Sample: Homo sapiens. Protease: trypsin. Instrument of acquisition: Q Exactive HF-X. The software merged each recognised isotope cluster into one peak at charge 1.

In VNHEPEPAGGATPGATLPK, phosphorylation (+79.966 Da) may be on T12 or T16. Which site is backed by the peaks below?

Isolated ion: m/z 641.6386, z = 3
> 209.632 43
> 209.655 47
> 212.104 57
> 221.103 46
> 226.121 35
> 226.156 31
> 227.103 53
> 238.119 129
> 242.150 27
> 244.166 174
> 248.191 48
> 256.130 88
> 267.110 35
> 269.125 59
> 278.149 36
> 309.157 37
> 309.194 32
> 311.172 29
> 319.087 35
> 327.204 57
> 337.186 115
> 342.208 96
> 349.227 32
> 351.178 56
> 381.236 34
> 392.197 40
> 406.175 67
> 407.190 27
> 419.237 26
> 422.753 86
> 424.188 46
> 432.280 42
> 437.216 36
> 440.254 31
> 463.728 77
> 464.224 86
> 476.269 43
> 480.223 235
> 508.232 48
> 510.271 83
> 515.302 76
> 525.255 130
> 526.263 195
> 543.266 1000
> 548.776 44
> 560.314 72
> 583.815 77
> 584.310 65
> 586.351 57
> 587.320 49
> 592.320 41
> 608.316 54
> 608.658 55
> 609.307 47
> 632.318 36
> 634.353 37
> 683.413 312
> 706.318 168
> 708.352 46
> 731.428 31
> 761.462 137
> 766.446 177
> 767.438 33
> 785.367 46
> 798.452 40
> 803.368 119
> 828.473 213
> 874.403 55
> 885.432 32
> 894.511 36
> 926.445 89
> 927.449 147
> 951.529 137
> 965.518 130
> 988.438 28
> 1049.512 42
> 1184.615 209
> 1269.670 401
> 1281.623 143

The site that agrees with y7^2 at 342.208, y6 at 586.351 and y7 at 683.413 is T12 and not T16. The peptide is VNHEPEPAGGAT(+79.97)PGATLPK, with the modification on T12.

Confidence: 99%
Annotated peaks:
| m/z | ion |
|---|---|
| 683.413 | y7 |
| 480.223 | b4 |
| 766.446 | y8-H3PO4 |
| 244.166 | y2 |
| 706.318 | b6 |
| 951.529 | y11-H3PO4 |
| 525.255 | y11^2 |
| 803.368 | b7 |
| 342.208 | y7^2 |
| 560.314 | y13-H3PO4^2 |
| 586.351 | y6 |
| 351.178 | b3 |
| 874.403 | b8 |
| 609.307 | y13^2 |
| 785.367 | b7-H2O |
| 476.269 | y11-H3PO4^2 |
| 1049.512 | y11 |
| 894.511 | y10-H3PO4 |
| 226.121 | internal-PAG |
| 767.438 | y8-H3PO4 13C |
| 440.254 | internal-PGATL |
| 226.156 | y2-H2O |
| 988.438 | b10 |
| 419.237 | y9-H3PO4^2 |